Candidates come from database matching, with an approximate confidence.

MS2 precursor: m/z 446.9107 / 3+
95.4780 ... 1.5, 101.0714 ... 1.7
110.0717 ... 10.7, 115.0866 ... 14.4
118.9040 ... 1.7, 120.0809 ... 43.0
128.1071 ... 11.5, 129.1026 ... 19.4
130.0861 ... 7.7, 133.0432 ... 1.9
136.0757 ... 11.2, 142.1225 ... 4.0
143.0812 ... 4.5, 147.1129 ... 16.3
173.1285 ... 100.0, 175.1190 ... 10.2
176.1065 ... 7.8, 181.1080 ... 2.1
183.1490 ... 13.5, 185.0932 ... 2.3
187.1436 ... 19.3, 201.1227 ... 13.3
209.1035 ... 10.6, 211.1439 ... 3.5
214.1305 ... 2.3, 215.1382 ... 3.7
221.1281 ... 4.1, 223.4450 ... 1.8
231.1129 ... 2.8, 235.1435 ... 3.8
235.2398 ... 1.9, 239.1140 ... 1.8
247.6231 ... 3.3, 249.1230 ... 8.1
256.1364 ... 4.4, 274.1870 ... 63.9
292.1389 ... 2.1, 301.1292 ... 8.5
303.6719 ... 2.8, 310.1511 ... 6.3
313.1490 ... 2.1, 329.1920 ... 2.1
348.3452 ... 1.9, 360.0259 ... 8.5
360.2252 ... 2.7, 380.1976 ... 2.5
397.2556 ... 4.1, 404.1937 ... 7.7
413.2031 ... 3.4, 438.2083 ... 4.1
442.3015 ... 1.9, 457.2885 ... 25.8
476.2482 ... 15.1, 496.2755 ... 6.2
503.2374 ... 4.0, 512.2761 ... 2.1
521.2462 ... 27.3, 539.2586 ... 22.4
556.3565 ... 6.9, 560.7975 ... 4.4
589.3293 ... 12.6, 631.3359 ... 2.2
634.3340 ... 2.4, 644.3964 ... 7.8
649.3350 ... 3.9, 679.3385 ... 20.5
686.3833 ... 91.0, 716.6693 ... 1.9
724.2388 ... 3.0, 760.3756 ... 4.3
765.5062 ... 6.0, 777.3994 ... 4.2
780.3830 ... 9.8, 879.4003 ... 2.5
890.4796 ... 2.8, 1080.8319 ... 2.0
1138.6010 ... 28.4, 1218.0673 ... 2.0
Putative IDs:
* SIFTIQHDHIK (99%)
Calculated monoisotopic mass: 1337.7092 Da | Backbone bonds with an ion: 8 of 10 | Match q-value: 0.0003 | Taxon: Nematostella vectensis | Precursor neutral mass: 1337.710 Da
Identified fragments: Q immonium = 101.07, H immonium = 110.07, F immonium = 120.08, y1-H2O = 129.10, y1-NH3 = 130.09, y1 = 147.11, a2 = 173.13, b2 = 201.12, y6-H2O^2 = 380.20, y3 = 397.26, y8^2 = 496.28, int(HDHI) = 503.24, y4 = 512.28, y9-H2O^2 = 560.80, y5-H2O = 631.34, y5 = 649.34, y6-NH3 = 760.38, y6 = 777.40, y7 = 890.48, y9 = 1138.60
Probably co-isolated: AHTQTLPLSDVR/3 at m/z 446.58, with y1 = 175.12, b2 = 209.10, y2 = 274.19, b3 = 310.15, b4 = 438.21, y4 = 476.25, b5 = 539.26, y5 = 589.33, y6 = 686.38

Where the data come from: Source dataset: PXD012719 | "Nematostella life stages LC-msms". The sample under study is from Nematostella vectensis. Protein cleavage by trypsin. Instrument of acquisition: Q Exactive. Charge deconvolution was applied to those fragments whose charge was readable.